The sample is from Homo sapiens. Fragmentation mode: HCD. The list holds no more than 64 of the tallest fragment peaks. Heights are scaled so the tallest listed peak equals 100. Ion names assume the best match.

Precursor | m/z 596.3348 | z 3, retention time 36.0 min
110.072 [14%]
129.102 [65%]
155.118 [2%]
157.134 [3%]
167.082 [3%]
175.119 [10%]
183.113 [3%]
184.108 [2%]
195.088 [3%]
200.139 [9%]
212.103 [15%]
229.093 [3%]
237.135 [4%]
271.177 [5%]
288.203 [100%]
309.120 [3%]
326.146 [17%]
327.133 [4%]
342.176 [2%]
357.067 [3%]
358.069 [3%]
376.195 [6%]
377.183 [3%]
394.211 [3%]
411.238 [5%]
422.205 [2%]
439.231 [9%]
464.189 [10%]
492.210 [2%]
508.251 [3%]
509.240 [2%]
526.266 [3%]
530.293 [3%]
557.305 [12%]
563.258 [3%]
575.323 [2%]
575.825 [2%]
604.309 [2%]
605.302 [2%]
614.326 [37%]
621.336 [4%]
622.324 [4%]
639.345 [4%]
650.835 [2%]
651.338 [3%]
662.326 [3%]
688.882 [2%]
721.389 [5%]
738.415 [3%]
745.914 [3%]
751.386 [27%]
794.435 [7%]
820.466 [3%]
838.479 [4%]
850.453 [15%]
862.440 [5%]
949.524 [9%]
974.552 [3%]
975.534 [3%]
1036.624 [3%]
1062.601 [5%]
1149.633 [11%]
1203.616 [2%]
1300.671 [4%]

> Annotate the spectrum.
y1 +R = 175.119, y2 +L = 288.203, y5 +PGD = 557.305, y6 +G = 614.326, y7 +H = 751.386, y7++ = 376.195, y8 +V = 850.453, y9 +V = 949.524, y10 +L = 1062.601, y11 +S = 1149.633, y11++ = 575.323, y13++ +NL = 688.882, y14++ +N = 745.914, y15++ +P = 794.435, b2 +AK = 200.139, b4 +PN = 411.238, b8 = 838.479, b10 +VV = 1036.624, y2-NH3 = 271.177, b2-NH3 = 183.113, b4-NH3 = 394.211, b5-NH3 = 508.251, b6-NH3 = 621.336, b8-H2O = 820.466, int. PN-CO = 184.108, int. HG = 195.088, int. PN = 212.103, int. NN = 229.093, int. VH = 237.135, int. PNN = 326.146, int. GPGD = 327.133, int. NNL = 342.176, int. PNNL = 439.231, int. PNNLS = 526.266, int. PNNLSL = 639.345, Imm-H = 110.072, y11++ iso1 = 575.825

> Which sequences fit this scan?
AKPNNLSLVVHGPGDLR
Assignment confidence: confident, 98%

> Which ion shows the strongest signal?
It is y2 at m/z 288.203: the last 2 residues (LR), charge 1+.

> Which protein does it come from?
Sorbitol dehydrogenase (SORD, Q00796), residues 5 to 21.

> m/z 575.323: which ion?
m/z 575.323 is assigned as y11++, that is, the last 11 residues (SLVVHGPGDLR), charge 2+.

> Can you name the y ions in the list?
y1, y2, y5, y6, y7, y8, y9, y10, y11, y13, y14 and y15.